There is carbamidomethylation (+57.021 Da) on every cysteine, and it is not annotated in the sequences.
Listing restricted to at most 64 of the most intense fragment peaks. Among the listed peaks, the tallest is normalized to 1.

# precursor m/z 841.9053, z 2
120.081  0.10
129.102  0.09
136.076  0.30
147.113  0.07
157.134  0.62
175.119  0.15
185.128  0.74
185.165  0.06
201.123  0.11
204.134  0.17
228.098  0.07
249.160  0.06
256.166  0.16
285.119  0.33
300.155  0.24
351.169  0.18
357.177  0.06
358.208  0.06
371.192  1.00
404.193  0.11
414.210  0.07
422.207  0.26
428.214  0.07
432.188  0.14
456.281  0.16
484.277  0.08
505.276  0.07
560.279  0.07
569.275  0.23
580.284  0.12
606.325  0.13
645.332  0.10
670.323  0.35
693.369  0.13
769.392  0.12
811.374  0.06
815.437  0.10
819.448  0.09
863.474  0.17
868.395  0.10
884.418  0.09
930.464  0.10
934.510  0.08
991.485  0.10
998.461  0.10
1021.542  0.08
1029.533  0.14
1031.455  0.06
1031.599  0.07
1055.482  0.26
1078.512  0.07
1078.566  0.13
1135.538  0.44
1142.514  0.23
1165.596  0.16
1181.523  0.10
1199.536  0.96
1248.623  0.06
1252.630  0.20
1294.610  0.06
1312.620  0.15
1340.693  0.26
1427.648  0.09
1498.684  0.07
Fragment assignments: imm F at 120.081, y(1)-H2O at 129.102, y(1) at 147.113, a(2) at 157.134, b(2) at 185.128, VT internal at 201.123, y(2) at 204.134, b(3) at 256.166, IAD internal at 300.155, y(3) at 351.169, ADIG internal at 357.177, y(4)-CH4SO at 358.208, b(4) at 371.192, y(4) at 422.207, a(5) at 456.281, b(5) at 484.277, y(5)-CH4SO at 505.276, y(5) at 569.275, y(6)-CH4SO at 606.325, y(6) at 670.323, y(7) at 769.392, y(8) at 884.418, y(10)-CH4SO at 991.485, y(9) at 998.461, y(10) at 1055.482, y(11)-CH4SO at 1078.512, y(12)-CH4SO at 1135.538, y(11) at 1142.514, y(12)-H2O at 1181.523, y(12) at 1199.536, y(13)-CH4SO at 1248.623, y(13)-H2O at 1294.610, y(13) at 1312.620, y(14) at 1427.648, y(15) at 1498.684
Assignment: AIADIGSGNDVTFAM(ox)GK
Match confidence: firm, 99%
Molecular formula: C71H115N19O26S
Calculated monoisotopic mass: 1681.7981 Da
Precursor mass error: -1.2 ppm
Explained intensity: 68%
Bonds covered: 15 of 16
Precursor neutral mass: 1681.796 Da
Order taken from the database: A1-I2

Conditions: The sample originates from Nicotiana benthamiana. Sample conditions: material: leaf; extract: streptavidin-enriched biotinylated proteins; treatment: biotin labelling; method: Q Exactive HF, top7; pooled peak list. Enzyme used for proteolysis: trypsin. The software merged each recognised isotope cluster into one peak at charge 1.